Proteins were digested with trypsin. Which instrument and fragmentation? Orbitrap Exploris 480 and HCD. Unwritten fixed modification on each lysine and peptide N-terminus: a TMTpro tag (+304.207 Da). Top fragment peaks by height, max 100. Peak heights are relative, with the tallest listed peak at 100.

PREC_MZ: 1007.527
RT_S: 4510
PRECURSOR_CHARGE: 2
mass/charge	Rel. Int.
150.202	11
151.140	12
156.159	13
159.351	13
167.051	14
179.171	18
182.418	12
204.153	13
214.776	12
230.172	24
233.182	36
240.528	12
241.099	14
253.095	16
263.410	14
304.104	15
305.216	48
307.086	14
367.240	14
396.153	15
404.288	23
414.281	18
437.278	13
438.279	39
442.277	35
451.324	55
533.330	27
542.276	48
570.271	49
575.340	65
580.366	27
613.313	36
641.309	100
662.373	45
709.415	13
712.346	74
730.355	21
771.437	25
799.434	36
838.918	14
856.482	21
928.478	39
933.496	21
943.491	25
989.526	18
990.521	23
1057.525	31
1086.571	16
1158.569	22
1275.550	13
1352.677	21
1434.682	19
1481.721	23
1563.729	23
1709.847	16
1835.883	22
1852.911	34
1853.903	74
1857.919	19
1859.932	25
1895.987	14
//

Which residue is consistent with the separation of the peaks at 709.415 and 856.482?
With a residue mass of 147.068, phenylalanine (F) matches the gap of 147.067.

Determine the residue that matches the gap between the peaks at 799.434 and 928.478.
Observed 129.044, residue mass 129.043, matched to glutamate (E).

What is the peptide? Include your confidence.
VEEHEETFEEK
ID confidence: 0.99
Alternative assignments: none

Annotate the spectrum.
intact tag: 305.216
int. EEH: 396.153
b_1: 404.288
y_1: 451.324
b_2: 533.330
y_2: 580.366
b_3: 662.373
y_3: 709.415
a_4: 771.437
b_4: 799.434
y_4: 856.482
b_5: 928.478
b_6: 1057.525
y_6: 1086.571
b_7: 1158.569
y_8: 1352.677
b_9: 1434.682
y_9: 1481.721
b_10: 1563.729

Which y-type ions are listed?
y1, y2, y3, y4, y6, y8 and y9.